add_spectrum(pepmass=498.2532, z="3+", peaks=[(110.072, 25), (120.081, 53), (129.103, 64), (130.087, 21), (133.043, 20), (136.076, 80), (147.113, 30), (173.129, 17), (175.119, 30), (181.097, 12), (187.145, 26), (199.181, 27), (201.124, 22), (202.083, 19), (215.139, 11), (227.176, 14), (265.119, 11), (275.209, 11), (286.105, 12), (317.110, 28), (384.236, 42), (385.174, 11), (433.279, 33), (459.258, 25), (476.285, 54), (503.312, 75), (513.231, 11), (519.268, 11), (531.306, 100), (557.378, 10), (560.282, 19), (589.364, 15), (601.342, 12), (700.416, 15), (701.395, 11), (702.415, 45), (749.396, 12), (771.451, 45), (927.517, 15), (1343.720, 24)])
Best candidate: SNDLTVNC(cam)LTGK(carb)K
Certainty: likely
Observed mass: 1491.738 Da
Interpreted peaks: {"129.10": "y1-H2O", "476.29": "y4", "147.11": "y1", "317.11": "b3", "459.26": "y4-NH3", "130.09": "y1-NH3", "133.04": "imm C(cam)", "202.08": "b2", "589.36": "y5", "749.40": "y6", "513.23": "b5-H2O"}

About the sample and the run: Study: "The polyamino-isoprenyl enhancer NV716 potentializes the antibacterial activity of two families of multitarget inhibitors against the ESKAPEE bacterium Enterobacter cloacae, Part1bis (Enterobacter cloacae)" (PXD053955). Organism of origin: Enterobacter cloacae. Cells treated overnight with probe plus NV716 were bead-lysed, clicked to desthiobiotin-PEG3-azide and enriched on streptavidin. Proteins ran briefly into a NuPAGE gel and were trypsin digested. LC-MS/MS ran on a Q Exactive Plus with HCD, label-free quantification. Conditions of this sample: strain: ATCC 23355; material: cell lysate; extract: streptavidin enrichment of click-labelled proteins. The sample was digested using trypsin. The mass spectrometer used for acquisition was Q Exactive Plus. Multiply charged fragments may be listed at their singly charged m/z, since the data were charge-deconvoluted.